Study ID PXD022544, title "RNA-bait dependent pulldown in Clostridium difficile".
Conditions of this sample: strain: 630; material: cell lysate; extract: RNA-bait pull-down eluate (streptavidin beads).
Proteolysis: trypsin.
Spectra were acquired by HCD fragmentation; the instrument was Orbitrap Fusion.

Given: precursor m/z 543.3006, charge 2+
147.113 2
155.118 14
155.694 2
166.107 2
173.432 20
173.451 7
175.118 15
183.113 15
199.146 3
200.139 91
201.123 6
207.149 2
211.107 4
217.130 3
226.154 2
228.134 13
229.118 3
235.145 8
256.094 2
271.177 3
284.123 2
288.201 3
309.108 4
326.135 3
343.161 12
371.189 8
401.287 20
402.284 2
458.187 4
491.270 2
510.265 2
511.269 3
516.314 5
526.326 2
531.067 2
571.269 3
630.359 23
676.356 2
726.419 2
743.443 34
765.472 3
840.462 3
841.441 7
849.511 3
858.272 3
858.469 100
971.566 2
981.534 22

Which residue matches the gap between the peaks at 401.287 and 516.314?
That is a gap of 115.027, so it matches aspartate (D) (residue mass 115.027).

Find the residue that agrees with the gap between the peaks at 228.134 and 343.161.
The spacing of 115.027 matches aspartate (D), whose residue mass is 115.027.

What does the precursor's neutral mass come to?
1084.587 Da = 2 × (m/z − 1.00728).

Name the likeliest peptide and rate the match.
NIDINDLIR [99%]

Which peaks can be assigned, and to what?
175.118 [y1] | 200.139 [a2] | 201.123 [internal ID-CO] | 211.107 [b2-NH3] | 228.134 [b2] | 229.118 [internal ID] | 271.177 [y2-NH3] | 288.201 [y2] | 326.135 [b3-NH3] | 343.161 [b3] | 401.287 [y3] | 458.187 [internal DIND] | 516.314 [y4] | 630.359 [y5] | 726.419 [y6-NH3] | 743.443 [y6] | 840.462 [y7-H2O] | 841.441 [y7-NH3] | 858.469 [y7]

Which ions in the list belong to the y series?
y1, y2, y3, y4, y5, y6 and y7.

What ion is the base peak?
The peak at m/z 858.469 is the ion y7, which here means the last 7 residues (DINDLIR), charge 1+.

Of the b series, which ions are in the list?
b2 and b3.

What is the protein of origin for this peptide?
DNA-directed DNA polymerase (dnaX, Q18C99), residues 320 to 328.